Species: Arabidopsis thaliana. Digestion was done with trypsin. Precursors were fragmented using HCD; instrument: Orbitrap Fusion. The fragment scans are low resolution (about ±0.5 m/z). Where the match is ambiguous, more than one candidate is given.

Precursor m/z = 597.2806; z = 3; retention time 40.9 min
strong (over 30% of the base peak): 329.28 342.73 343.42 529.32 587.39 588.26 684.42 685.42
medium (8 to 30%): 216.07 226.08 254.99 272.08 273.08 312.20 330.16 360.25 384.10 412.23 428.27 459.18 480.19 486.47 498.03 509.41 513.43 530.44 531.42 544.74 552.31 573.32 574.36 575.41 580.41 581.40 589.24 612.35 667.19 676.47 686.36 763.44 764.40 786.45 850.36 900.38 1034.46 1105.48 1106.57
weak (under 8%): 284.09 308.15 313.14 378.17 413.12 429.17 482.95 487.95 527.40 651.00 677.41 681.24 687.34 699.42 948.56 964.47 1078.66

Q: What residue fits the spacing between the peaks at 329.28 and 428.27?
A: They sit 98.99 apart, and that matches valine (V) (residue mass 99.07).

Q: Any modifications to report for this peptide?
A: Yes, the peptide has oxidation on M12.

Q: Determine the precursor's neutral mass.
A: The value is 1788.820 Da, the product of (m/z − 1.00728) and 3.

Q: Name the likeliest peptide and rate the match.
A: SGAPVWNNNSSM[Oxidation]TVGPR [firm, 99%]

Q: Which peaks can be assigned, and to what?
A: y3 (329.28); y5 (529.32); b3 (216.07); y8 (850.36); y6 (676.47); y4 (428.27); y7 (763.44); b5 (412.23); y3-NH3 (312.20); y2 (272.08); y7+i (764.40); y4+i (429.17); y10 (1078.66); y9^2 (482.95); y6+i (677.41); y9 (964.47)

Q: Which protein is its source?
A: Catalase-2 (CAT2, P25819), residues 21 to 37 (shared; other genes: 3).

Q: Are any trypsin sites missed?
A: No missed cleavages.